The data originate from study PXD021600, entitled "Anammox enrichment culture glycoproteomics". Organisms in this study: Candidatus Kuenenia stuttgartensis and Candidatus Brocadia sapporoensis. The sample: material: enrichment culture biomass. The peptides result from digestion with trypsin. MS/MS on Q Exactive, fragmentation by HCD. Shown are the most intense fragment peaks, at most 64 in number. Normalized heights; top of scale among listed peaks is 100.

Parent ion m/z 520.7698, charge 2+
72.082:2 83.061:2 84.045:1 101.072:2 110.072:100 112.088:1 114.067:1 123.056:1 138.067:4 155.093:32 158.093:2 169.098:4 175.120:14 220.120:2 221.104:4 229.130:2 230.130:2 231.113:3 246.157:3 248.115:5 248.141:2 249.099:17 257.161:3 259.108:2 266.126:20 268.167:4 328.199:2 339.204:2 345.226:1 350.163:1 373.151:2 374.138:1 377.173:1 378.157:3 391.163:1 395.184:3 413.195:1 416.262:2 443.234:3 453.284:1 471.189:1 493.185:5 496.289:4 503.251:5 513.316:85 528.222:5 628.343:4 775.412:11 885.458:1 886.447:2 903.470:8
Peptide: HQFDPAVAR (confidence 99%)
Mass error: +4.9 ppm
Backbone bonds with an ion: 8 of 8
Explained peaks: 175.120 is y1, 246.157 is y2, 345.226 is y3, 416.262 is y4, 513.316 is y5, 257.161 is y5++, 628.343 is y6, 775.412 is y7, 903.470 is y8, 266.126 is b2, 413.195 is b3, 528.222 is b4, 158.093 is y1-NH3, 229.130 is y2-NH3, 328.199 is y3-NH3, 496.289 is y5-NH3, 885.458 is y8-H2O, 886.447 is y8-NH3, 443.234 is y8-H2O++, 248.115 is b2-H2O, 249.099 is b2-NH3, 395.184 is b3-H2O, 169.098 is int(PA), 268.167 is int(PAV), 339.204 is int(PAVA), 391.163 is int(QFD), 72.082 is imm. V, 84.045 is imm. Q-NH3, 101.072 is imm. Q, 110.072 is imm. H, 112.088 is imm. R-NH3